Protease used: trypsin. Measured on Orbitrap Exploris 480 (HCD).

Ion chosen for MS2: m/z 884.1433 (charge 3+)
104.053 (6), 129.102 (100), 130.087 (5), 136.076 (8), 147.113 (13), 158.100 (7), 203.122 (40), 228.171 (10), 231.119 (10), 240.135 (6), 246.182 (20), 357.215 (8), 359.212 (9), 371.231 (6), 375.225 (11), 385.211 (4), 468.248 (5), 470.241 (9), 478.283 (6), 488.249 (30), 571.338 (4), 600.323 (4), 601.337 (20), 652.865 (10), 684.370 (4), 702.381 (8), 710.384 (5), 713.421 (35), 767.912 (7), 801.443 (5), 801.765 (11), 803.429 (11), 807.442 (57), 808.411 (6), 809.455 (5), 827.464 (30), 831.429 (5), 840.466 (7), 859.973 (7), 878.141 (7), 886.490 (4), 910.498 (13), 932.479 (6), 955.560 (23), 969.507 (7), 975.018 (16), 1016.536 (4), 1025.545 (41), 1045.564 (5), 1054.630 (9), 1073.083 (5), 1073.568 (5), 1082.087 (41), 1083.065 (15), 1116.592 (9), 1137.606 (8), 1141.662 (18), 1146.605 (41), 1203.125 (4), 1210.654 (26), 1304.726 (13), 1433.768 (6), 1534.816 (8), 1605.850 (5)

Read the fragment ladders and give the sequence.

Precursor m/z 884.1433, charge 3+, neutral mass 2649.408 Da.

y series, read from the C-terminus, starting from water plus a proton (19.018):
y1 147.113: +128.095 = K
y2 246.182: +99.069 = V
y3 375.225: +129.043 = E
y? 713.421: +338.196 = a gap, left open
y? 827.464: +114.043 = N
y? 955.560: +128.096 = K
y? 1054.630: +99.070 = V
y? 1141.662: +87.032 = S
y? 1304.726: +163.064 = Y
y? 1433.768: +129.042 = E
y? 1534.816: +101.048 = T
y? 1605.850: +71.034 = A
Delta mass, final y ion to intact peptide (MH+): 1044.57 = a gap, left open

b ions read from the N-terminal end; the starting point is a proton (1.007):
b2 231.119: +230.112 = a gap (could be M + V, in either order)
b3 359.212: +128.093 = K
b5 601.337: +242.125 = a gap (could be E + L/I, or K + N, in either order)
b6 702.381: +101.044 = T
b7 831.429: +129.048 = E
b8 932.479: +101.050 = T
b9 1045.564: +113.085 = L/I
b10 1116.592: +71.028 = A

That gives [230.112 Da]K[242.125 Da]TETLATEYSVKN[338.196 Da]EVK; these steps do not settle the rest. Each L may be isoleucine.

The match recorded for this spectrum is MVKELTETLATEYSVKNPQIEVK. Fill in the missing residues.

230.112: MV, 230.109 by calculation
242.125: EL, 242.127 by calculation
338.196: PQI, 338.195 by calculation
Whole peptide: calculated 2649.394 Da, measured 2649.408.

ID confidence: very high
Fragment ions:
104.05 imm M
129.10 y1-H2O
130.09 y1-NH3
136.08 imm Y
147.11 y1
203.12 a2
228.17 y2-H2O
231.12 b2
246.18 y2
357.22 y6++
359.21 b3
371.23 int. KEL
375.23 y3
468.25 int. PQIE
470.24 b4-H2O
478.28 y8++
571.34 y10++
600.32 b11-H2O++
601.34 b5
652.87 y11++
684.37 b6-H2O
702.38 b6
713.42 y6
767.91 y13++
803.43 y14++
807.44 y21+++
809.46 y7-H2O
827.46 y7
831.43 b7
840.47 y22+++
859.97 y15++
878.14 parent-H2O+++
910.50 y16++
932.48 b8
955.56 y8
969.51 b17++
975.02 y17++
1016.54 y18-H2O++
1025.55 y18++
1045.56 b9
1054.63 y9
1073.08 y19-H2O++
1073.57 y19-NH3++
1082.09 y19++
1116.59 b10
1137.61 y20-H2O++
1141.66 y10
1146.61 y20++
1203.13 b21++
1210.65 y21++
1304.73 y11
1433.77 y12
1534.82 y13
1605.85 y14